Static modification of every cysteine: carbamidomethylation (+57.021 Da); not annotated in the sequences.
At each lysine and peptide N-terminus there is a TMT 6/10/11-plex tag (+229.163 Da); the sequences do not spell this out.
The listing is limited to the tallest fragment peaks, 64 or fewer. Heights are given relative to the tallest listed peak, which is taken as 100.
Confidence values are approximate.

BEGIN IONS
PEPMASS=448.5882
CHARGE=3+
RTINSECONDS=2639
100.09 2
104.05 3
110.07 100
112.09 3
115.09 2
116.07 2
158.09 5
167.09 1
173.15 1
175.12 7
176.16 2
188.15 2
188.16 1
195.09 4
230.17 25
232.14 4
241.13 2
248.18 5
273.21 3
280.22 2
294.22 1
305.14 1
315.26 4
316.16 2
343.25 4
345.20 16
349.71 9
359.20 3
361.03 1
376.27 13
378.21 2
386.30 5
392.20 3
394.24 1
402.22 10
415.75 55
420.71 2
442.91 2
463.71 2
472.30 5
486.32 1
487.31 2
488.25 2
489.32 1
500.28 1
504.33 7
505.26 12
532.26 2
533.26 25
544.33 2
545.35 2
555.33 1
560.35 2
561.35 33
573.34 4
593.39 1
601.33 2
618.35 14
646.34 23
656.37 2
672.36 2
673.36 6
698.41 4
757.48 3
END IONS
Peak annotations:
104.05  imm M
110.07  imm H
167.09  internal HG-CO
195.09  internal HG
230.17  intact tag
345.20  b(1)
349.71  y(4)(2+)
376.27  y(1)
392.20  b(5)(2+)
402.22  b(2)
420.71  b(6)(2+)
442.91  precursor-NH3(3+)
486.32  y(2)-H2O
487.31  y(2)-NH3
500.28  y(7)(2+)
504.33  y(2)
505.26  a(3)
533.26  b(3)
544.33  y(3)-NH3
561.35  y(3)
618.35  a(4)
646.34  b(4)
698.41  y(4)
Peptide call: N(deam)GMLHGQK (0.99)
PTMs: deamidation on N1 | Calculated mass: 1342.7433 Da | Precursor mass error: -0.4 ppm | Share of listed intensity explained: 66% | Cleavages seen: 7 of 7 | Protein match: Beta-2-glycoprotein 1 (APOH, P17690) | Protein positions: 288-295 | Observed mass: 1342.743 Da

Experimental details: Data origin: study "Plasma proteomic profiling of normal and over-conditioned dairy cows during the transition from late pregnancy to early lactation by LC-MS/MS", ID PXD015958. The analysed material came from Bos taurus. The sample: strain: Holstein; material: blood plasma. The proteins had been digested by trypsin. Mass spectrometer: Q Exactive Plus.